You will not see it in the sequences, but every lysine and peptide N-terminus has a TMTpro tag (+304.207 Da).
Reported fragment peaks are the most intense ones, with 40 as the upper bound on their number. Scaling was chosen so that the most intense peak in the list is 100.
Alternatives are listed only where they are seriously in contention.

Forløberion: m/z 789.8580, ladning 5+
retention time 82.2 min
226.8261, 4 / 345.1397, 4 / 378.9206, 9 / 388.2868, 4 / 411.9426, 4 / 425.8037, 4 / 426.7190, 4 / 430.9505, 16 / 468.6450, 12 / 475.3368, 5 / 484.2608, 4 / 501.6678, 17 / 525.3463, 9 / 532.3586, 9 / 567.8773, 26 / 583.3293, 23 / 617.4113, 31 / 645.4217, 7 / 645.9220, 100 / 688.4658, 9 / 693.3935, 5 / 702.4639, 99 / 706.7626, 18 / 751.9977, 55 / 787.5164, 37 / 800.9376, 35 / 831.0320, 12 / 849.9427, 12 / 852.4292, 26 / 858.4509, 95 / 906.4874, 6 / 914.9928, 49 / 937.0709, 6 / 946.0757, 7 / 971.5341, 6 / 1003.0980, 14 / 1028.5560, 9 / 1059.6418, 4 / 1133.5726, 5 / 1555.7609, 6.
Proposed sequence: LKVNAVGLVASTENLINGSATKPGDVHTAR (confidence 99%)
Modifications: only the fixed ones
Monoisotopic mass: 3944.2629 Da
Mass error: -2.3 ppm
Bonds covered: 18 of 29
Observed mass: 3944.254 Da
Stretches of unproven order: L1-K2, T12-E13, I16-N17, G18-A20, T21-K22, P23-D25, H27-R30
Matched peaks:
226.8261, 4 (?) / 345.1397, 4 (int(TEN)) / 378.9206, 9 (?) / 388.2868, 4 (?) / 411.9426, 4 (?) / 425.8037, 4 (b2++) / 426.7190, 4 (y8++) / 430.9505, 16 (?) / 468.6450, 12 (?) / 475.3368, 5 (b3++) / 484.2608, 4 (y4) / 501.6678, 17 (?) / 525.3463, 9 (?) / 532.3586, 9 (b4++) / 567.8773, 26 (b5++) / 583.3293, 23 (y5) / 617.4113, 31 (b6++) / 645.4217, 7 (?) / 645.9220, 100 (b7++) / 688.4658, 9 (?) / 693.3935, 5 (y10++) / 702.4639, 99 (b8++) / 706.7626, 18 (?) / 751.9977, 55 (b9++) / 787.5164, 37 (b10++) / 800.9376, 35 (y13++) / 831.0320, 12 (b11++) / 849.9427, 12 (?) / 852.4292, 26 (y8) / 858.4509, 95 (?) / 906.4874, 6 (?) / 914.9928, 49 (?) / 937.0709, 6 (b13-H2O++) / 946.0757, 7 (b13++) / 971.5341, 6 (?) / 1003.0980, 14 (b14++) / 1028.5560, 9 (?) / 1059.6418, 4 (b15++) / 1133.5726, 5 (?) / 1555.7609, 6 (?).

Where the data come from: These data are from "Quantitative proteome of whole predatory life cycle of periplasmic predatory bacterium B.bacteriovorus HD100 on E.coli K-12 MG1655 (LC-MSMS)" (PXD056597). Sample origin: Bdellovibrio bacteriovorus HD100. Sample details: strain: HD100 and K-12 MG1655; material: cell pellet; genotype: wild type; medium: Ca/HEPES buffer. Proteolysis was carried out with trypsin. The peptides were measured on Orbitrap Fusion Lumos.